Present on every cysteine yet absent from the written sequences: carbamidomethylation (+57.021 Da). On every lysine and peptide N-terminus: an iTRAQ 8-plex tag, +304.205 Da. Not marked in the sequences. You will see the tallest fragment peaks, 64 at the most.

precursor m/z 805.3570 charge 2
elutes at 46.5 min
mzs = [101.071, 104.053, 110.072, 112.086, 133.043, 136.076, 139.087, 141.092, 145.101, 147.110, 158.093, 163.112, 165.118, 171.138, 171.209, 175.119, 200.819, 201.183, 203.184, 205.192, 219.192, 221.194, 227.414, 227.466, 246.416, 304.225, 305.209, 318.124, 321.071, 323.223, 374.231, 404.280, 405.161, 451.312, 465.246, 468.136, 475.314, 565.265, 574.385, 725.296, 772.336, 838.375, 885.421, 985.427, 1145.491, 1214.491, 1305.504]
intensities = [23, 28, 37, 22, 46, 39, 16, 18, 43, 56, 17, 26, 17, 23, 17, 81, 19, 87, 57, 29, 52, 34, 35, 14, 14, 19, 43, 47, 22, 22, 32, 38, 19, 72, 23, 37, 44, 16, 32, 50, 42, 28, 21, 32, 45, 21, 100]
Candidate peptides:
- CCFLCMVCR, 99%
Modified residues: only the fixed ones
Formula: C58[13C]7H108N19[15N]O17S5
Calculated monoisotopic mass: 1608.7010 Da
Matched intensity: 31%
Bond coverage: 6 of 8
Order not shown by the fragments: M6-C8
Fragment matches: 175.12 y1 | 565.27 y4 | 725.30 y5 | 838.38 y6 | 985.43 y7 | 1145.49 y8 | 465.25 b1 | 772.34 b3 | 885.42 b4 | 158.09 y1-NH3 | 318.12 y2-NH3 | 405.16 internal LCM | 104.05 immonium M | 112.09 immonium R-NH3 | 133.04 immonium C(cam)

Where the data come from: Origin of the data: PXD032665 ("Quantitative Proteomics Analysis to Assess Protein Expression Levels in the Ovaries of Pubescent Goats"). Sample source (organism): Capra hircus. Sample details: strain: Anhui white goat; material: ovary; itraq mix: prepubertal and pubertal ovaries. The enzyme used for digestion was trypsin. Spectra from Q Exactive HF.